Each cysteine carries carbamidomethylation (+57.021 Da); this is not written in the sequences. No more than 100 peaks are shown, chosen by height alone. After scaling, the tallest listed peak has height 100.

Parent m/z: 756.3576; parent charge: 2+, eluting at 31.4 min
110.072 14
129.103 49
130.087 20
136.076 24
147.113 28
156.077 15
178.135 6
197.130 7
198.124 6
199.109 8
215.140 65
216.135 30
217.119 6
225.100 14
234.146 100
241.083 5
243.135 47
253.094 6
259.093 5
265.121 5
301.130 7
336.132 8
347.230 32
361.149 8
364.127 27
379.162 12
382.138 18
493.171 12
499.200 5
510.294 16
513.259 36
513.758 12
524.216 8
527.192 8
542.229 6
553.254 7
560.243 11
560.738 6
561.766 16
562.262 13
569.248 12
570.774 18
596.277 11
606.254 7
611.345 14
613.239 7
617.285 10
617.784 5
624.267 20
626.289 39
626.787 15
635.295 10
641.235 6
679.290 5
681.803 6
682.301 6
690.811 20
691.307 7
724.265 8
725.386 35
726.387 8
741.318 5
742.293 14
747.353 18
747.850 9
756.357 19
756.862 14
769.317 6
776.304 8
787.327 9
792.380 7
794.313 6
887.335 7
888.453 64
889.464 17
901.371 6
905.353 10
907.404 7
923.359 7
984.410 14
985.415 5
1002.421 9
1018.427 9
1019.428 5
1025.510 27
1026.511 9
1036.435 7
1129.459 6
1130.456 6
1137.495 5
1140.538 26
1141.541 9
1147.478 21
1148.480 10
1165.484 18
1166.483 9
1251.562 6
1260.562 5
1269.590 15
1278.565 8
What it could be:
1. LEEN(+0.98)HYNTYISK	high, 99%
Mass error: +4.4 ppm
Cleavages seen: 10 of 11
From protein: Fibroblast growth factor 1 (FGF1, P05230)
Residues: 104-115
Taxon: Homo sapiens
Measured neutral mass: 1510.701 Da
Stretches of unproven order: L1-E2
Fragment assignments: [(234.146, "y2"), (215.140, "a2"), (888.453, "y7"), (129.103, "y1-H2O"), (243.135, "b2"), (626.289, "y10-H2O++"), (513.259, "y8++"), (725.386, "y6"), (347.230, "y3"), (216.135, "y2-H2O"), (147.113, "y1"), (364.127, "internal EN(+0.98)H-H2O"), (1025.510, "y8"), (1140.538, "y9"), (136.076, "immonium Y"), (1147.478, "b9-H2O"), (624.267, "b5"), (690.811, "y11-H2O++"), (130.087, "y1-NH3"), (756.357, "prec++"), (747.353, "prec-H2O++"), (1165.484, "b9"), (570.774, "y9++"), (382.138, "internal EN(+0.98)H"), (889.464, "y7 13C"), (561.766, "y9-H2O++"), (510.294, "y4"), (1269.590, "y10"), (626.787, "y10-H2O++ 13C"), (225.100, "internal N(+0.98)H-CO"), (110.072, "immonium H"), (611.345, "y5"), (756.862, "prec++ 13C"), (984.410, "b8-H2O"), (513.758, "y8++ 13C"), (379.162, "internal YNT"), (635.295, "y10++"), (1148.480, "b9-H2O 13C"), (1026.511, "y8 13C"), (747.850, "prec-H2O++ 13C"), (1141.541, "y9 13C"), (1002.421, "b8"), (787.327, "b6"), (1166.483, "b9 13C"), (1278.565, "b10"), (726.387, "y6 13C"), (361.149, "internal YNT-H2O"), (301.130, "internal HY"), (691.307, "y11-H2O++ 13C"), (606.254, "b5-H2O"), (1251.562, "y10-H2O"), (217.119, "y2-NH3"), (253.094, "internal N(+0.98)H"), (542.229, "internal YNTY"), (769.317, "b6-H2O"), (901.371, "b7"), (1260.562, "b10-H2O"), (985.415, "b8-H2O 13C"), (265.121, "internal TY"), (259.093, "internal EE"), (1137.495, "a9"), (241.083, "internal EE-H2O")]

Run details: In terms of species, the sample is from Homo sapiens. Enzymatic digestion was performed using trypsin. Precursors were fragmented using HCD.